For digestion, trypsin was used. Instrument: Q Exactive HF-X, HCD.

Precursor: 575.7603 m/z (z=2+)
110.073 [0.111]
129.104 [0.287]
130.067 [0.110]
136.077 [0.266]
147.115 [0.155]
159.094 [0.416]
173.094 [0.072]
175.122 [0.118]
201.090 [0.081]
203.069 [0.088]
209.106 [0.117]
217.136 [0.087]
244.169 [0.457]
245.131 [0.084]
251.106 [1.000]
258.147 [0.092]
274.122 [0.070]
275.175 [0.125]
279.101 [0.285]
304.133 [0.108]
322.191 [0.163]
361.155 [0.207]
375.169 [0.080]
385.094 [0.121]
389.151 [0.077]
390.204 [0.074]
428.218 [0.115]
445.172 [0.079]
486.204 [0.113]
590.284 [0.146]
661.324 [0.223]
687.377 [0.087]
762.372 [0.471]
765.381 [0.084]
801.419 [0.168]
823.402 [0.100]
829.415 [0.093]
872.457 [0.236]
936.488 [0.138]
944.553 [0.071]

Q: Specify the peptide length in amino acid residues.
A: Residue count: 10.

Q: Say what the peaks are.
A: {"y(1)": 147.12, "y(2)": 275.18, "y(3)": 390.20, "y(5)": 590.28, "y(6)": 661.32, "y(7)": 762.37, "b(2)": 203.07, "b(3)": 389.15, "y(1)-H2O": 129.10, "y(2)-NH3": 258.15, "a(3)": 361.16, "imm. W": 159.09}

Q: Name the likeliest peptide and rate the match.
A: SN(deam)WTAAEDQK, 0.98

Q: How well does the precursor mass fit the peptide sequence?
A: The m/z calculates to 575.7542, so the error is +10.6 ppm.

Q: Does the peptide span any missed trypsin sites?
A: None were missed.